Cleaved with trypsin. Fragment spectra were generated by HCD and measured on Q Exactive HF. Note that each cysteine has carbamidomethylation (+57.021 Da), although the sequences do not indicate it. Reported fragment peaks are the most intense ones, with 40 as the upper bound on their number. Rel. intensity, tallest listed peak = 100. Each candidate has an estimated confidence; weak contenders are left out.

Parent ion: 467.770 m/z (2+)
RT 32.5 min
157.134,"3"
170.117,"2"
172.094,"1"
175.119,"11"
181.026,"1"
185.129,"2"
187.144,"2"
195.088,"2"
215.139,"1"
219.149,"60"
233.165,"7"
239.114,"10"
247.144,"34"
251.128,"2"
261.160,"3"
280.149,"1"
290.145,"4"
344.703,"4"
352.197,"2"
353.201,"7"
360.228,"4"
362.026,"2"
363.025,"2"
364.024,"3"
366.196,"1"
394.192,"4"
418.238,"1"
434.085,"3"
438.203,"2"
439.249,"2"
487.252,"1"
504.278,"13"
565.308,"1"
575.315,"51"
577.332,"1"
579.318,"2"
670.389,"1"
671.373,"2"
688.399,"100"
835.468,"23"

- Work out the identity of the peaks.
  y1 +R at 175.119, y2 +D at 290.145, y3 +K[+86.0368] at 504.278, y4 +A at 575.315, y5 +L at 688.399, y5(2+) at 344.703, y6 +F at 835.468, y6(2+) at 418.238, b2 +VF at 247.144, b3 +L at 360.228, y3-NH3 at 487.252, y5-H2O at 670.389, y5-NH3 at 671.373, a2 at 219.149, LA-CO internal at 157.134, LA internal at 185.129, FL-CO internal at 233.165, FL internal at 261.160

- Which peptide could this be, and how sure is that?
  VFLAK[+86.0368]DR, 0.90

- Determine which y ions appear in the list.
  y1, y2, y3, y4, y5 and y6.

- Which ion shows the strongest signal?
  Ion y5 is the peak at m/z 688.399: the last 5 residues (LAKDR), charge 1+.

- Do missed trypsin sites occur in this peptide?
  Missed sites: 0.